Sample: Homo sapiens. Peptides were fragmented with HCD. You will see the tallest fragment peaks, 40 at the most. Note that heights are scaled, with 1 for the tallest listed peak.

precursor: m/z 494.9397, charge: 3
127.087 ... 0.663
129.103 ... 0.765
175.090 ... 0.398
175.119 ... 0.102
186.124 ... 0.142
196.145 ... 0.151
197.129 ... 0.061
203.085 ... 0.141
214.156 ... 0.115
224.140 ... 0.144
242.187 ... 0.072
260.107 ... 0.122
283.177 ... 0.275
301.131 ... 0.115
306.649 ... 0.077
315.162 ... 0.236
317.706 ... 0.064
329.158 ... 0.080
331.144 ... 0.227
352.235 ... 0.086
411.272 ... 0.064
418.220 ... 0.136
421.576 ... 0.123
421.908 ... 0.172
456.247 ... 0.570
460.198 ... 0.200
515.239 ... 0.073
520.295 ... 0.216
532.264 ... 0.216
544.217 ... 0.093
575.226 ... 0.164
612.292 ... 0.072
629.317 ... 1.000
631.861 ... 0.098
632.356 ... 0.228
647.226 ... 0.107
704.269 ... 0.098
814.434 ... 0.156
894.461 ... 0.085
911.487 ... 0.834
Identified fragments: y5 at 629.317 | y8 at 911.487 | y8^2 at 456.247 | a2 at 175.090 | internal KPG at 283.177 | y5^2 at 315.162 | y11-NH3^2 at 632.356 | b3 at 331.144 | y9^2 at 520.295 | y4 at 532.264 | y7 at 814.434 | internal GK at 186.124 | b2 at 203.085 | y3 at 418.220 | internal MQ at 260.107 | y1 at 175.119 | y8-NH3 at 894.461 | y5-NH3^2 at 306.649 | y4-NH3 at 515.239 | y5-NH3 at 612.292 | internal LK at 242.187 | internal KPGK at 411.272
Candidates:
  AMQLKPGKPNGWR - 99%
Mass error: +3.2 ppm; Explained intensity: 62%; Bonds covered: 9 of 12; Protein's organism: Homo sapiens